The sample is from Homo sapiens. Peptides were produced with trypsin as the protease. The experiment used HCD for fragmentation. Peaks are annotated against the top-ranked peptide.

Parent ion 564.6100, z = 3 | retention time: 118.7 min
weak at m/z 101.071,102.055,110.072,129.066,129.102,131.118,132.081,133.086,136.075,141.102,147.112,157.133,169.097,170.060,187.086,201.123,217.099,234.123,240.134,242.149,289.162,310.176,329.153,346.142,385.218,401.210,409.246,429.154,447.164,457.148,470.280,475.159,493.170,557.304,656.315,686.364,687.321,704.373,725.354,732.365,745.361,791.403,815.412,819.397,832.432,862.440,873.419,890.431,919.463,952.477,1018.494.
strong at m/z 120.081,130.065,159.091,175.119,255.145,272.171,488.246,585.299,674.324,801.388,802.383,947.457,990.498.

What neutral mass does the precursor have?
1690.808 Da, which is the difference m/z − 1.00728 multiplied by 3.

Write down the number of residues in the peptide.
Its length is 15 residues.

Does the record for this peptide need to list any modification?
The answer is no.

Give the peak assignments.
272.171: y2, 159.091: imm(W), 488.246: y4, 674.324: y5, 120.081: imm(F), 802.383: y7, 947.457: b9, 255.145: y2-NH3, 585.299: b5, 175.119: y1, 990.498: a10, 801.388: b7-H2O, 1018.494: b10, 329.153: y5-NH3++, 819.397: b7, 732.365: b6, 745.361: y6, 862.440: a8, 401.210: y3, 201.123: a2, 919.463: a9, 873.419: y8, 791.403: a7, 890.431: b8, 101.071: AG-CO internal, 704.373: a6, 385.218: b3, 129.066: AG internal, 102.055: imm(E), 557.304: a5, 656.315: y5-H2O

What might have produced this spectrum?
DLRAEFSAGAWSEPR, almost certain